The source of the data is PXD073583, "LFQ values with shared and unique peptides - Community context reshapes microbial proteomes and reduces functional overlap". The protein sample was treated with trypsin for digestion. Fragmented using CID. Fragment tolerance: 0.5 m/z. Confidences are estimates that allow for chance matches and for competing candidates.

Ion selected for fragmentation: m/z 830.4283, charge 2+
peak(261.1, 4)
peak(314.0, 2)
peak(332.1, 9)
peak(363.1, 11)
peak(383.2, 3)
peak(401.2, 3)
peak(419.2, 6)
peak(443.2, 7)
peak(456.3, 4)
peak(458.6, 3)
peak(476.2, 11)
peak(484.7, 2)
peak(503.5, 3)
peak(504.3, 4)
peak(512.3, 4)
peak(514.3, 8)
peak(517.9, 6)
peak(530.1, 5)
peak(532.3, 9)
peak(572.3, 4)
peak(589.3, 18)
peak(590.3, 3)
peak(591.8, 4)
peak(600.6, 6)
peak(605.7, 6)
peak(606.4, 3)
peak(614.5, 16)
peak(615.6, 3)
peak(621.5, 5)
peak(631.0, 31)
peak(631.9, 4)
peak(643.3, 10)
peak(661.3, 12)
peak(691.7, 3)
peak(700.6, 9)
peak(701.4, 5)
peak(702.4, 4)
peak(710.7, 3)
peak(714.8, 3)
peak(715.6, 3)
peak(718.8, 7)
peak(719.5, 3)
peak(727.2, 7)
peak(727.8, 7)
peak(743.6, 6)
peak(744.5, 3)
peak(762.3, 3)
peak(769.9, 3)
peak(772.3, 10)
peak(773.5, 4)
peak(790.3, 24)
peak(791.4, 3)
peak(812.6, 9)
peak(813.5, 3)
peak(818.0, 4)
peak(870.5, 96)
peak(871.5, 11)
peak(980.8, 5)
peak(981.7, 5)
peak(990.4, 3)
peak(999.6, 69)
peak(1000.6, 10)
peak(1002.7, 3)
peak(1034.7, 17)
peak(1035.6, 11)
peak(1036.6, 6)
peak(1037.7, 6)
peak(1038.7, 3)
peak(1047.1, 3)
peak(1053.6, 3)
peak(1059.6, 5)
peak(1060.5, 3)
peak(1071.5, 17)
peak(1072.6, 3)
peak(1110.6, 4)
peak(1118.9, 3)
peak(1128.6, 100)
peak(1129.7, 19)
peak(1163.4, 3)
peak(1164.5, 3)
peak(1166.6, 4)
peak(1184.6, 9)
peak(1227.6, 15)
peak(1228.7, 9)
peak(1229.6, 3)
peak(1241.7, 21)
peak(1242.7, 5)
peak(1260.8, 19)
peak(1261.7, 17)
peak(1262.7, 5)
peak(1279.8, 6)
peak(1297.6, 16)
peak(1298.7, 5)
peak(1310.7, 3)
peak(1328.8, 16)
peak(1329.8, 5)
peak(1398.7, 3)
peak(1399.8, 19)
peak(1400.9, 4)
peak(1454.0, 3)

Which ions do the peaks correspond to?
363.1 (y(3)); 476.2 (y(4)); 589.3 (y(5)); 702.4 (y(6)); 870.5 (y(8)); 999.6 (y(9)); 1128.6 (y(10)); 1241.7 (y(11)); 1328.8 (y(12)); 1399.8 (y(13)); 700.6 (y(13)^2); 261.1 (b(2)); 332.1 (b(3)); 419.2 (b(4)); 532.3 (b(5)); 661.3 (b(6)); 790.3 (b(7)); 1071.5 (b(10)); 1184.6 (b(11)); 1297.6 (b(12)); 1398.7 (b(13)); 572.3 (y(5)-NH3); 1110.6 (y(10)-H2O); 1310.7 (y(12)-H2O); 314.0 (b(3)-H2O); 401.2 (b(4)-H2O); 514.3 (b(5)-H2O); 643.3 (b(6)-H2O); 772.3 (b(7)-H2O); 1166.6 (b(11)-H2O); 504.3 (a(5)); 762.3 (a(7)); 590.3 (y(5) iso1); 791.4 (b(7) iso1); 871.5 (y(8) iso1); 1000.6 (y(9) iso1); 1072.6 (b(10) iso1); 1129.7 (y(10) iso1); 1242.7 (y(11) iso1); 1298.7 (b(12) iso1); 1329.8 (y(12) iso1); 1400.9 (y(13) iso1)

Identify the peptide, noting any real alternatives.
1) MEASLEEPAILITDK (near certain, 99%)

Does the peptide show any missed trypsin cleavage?
No missed cleavages.

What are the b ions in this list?
b2, b3, b4, b5, b6, b7, b10, b11, b12 and b13.

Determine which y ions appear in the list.
y3, y4, y5, y6, y8, y9, y10, y11, y12 and y13.